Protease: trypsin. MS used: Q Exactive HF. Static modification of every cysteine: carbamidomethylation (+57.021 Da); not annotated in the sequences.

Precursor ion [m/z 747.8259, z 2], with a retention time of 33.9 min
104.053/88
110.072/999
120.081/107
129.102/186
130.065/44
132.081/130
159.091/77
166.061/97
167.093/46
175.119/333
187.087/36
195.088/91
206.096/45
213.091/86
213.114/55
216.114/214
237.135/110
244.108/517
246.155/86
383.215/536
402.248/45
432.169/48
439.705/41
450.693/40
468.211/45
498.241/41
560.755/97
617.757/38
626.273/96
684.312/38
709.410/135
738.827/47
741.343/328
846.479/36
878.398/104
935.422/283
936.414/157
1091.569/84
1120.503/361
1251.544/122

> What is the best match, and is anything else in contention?
GWMGQGHGWDHAR
Certainty: very high, 99%

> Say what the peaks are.
immonium H at 110.07; y3 at 383.22; b2 at 244.11; y10 at 1120.50; y1 at 175.12; y6 at 741.34; y8 at 935.42; a2 at 216.11; y11 at 1251.54; y7 at 878.40; y10++ at 560.76; y11++ at 626.27; internal-GH at 195.09; immonium M at 104.05; y2 at 246.16; immonium W at 159.09; b4 at 432.17; precursor-H2O++ at 738.83; internal-GH-CO at 167.09; y8++ at 468.21; y7++ at 439.71; y4 at 498.24; y11-NH3++ at 617.76